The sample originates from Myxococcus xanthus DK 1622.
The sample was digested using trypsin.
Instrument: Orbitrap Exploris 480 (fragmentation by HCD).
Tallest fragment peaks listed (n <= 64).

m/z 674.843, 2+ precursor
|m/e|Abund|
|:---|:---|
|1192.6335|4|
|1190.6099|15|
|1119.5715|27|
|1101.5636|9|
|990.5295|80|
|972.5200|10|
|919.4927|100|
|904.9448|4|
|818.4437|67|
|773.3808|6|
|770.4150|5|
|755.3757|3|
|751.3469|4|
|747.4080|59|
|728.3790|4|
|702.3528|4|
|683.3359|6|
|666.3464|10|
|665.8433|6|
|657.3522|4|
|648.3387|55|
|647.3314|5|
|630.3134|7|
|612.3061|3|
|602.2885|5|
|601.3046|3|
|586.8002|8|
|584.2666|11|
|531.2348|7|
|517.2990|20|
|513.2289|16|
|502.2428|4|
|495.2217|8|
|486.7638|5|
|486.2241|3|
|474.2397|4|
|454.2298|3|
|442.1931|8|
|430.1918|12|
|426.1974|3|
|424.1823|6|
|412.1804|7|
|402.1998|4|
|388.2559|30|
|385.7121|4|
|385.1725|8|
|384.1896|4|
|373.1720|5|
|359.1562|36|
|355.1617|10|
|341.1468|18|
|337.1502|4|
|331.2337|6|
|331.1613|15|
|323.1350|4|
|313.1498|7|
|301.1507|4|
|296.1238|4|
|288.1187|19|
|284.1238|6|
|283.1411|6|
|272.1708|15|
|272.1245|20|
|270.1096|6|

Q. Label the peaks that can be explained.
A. 331.2337 (y3) | 388.2559 (y4) | 517.2990 (y5) | 648.3387 (y6) | 747.4080 (y7) | 818.4437 (y8) | 919.4927 (y9) | 990.5295 (y10) | 1119.5715 (y11) | 1190.6099 (y12) | 359.1562 (b4) | 430.1918 (b5) | 972.5200 (y10-H2O) | 486.7638 (y10-H2O 2+) | 1101.5636 (y11-H2O) | 586.8002 (y12-H2O 2+) | 630.3134 (y13-H2O 2+) | 341.1468 (b4-H2O) | 412.1804 (b5-H2O) | 513.2289 (b6-H2O) | 584.2666 (b7-H2O) | 683.3359 (b8-H2O) | 331.1613 (a4) | 402.1998 (a5) | 665.8433 (precursor-H2O 2+) | 270.1096 (int SAE-H2O) | 272.1245 (int AEA) | 288.1187 (int SAE) | 373.1720 (int AEAT)

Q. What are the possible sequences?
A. ASAEATAVMEGLAK - 0.99

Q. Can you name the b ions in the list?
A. b4 and b5.

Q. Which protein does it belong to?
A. Methyl-accepting chemotaxis protein (MXAN_6962, Q1CWZ6), residues 731 to 744.

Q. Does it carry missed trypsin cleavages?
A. None were missed.

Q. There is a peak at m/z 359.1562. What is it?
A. That peak, m/z 359.1562, is b4: the first 4 residues (ASAE), charge 1+.